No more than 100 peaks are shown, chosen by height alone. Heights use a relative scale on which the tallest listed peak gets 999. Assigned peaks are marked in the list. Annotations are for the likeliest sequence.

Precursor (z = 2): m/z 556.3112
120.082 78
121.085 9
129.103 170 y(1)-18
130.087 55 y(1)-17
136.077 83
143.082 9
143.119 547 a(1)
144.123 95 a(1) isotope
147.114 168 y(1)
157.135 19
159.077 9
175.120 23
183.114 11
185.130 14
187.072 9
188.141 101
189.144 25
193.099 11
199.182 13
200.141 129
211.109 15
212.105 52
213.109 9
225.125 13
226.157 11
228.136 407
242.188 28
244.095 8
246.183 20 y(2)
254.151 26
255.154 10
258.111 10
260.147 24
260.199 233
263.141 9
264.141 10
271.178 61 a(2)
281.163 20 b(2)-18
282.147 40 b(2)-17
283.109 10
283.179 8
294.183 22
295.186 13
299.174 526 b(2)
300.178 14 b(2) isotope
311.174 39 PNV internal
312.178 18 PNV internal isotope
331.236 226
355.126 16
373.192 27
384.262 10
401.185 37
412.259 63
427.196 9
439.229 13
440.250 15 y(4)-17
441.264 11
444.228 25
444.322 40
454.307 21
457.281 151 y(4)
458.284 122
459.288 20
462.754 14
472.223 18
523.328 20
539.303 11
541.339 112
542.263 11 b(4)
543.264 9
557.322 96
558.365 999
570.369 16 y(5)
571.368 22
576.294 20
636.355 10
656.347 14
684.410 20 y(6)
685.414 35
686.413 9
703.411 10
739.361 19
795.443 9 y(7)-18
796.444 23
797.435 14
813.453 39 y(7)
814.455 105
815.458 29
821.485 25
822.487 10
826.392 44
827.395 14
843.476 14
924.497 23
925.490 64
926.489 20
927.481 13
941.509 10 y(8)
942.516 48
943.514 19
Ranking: {"[+57.0215]-LQENLPNVK": "highly likely"}
Modifications: carbamidomethylation on the N-terminus; Mass error: +4.1 ppm; Intensity explained: 34%; Backbone bonds with an ion: 7 of 8; Protein match: Egg-specific protein (693022, Q17219); Location: 513-521; Measured neutral mass: 1110.608 Da

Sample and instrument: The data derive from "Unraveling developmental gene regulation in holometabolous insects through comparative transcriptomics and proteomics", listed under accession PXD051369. Sample species: Bombyx mori. Conditions of this sample: material: whole animal; time: egg, freshly laid (white); stage: egg. Protease used: trypsin. Acquisition: HCD on Orbitrap Exploris 480.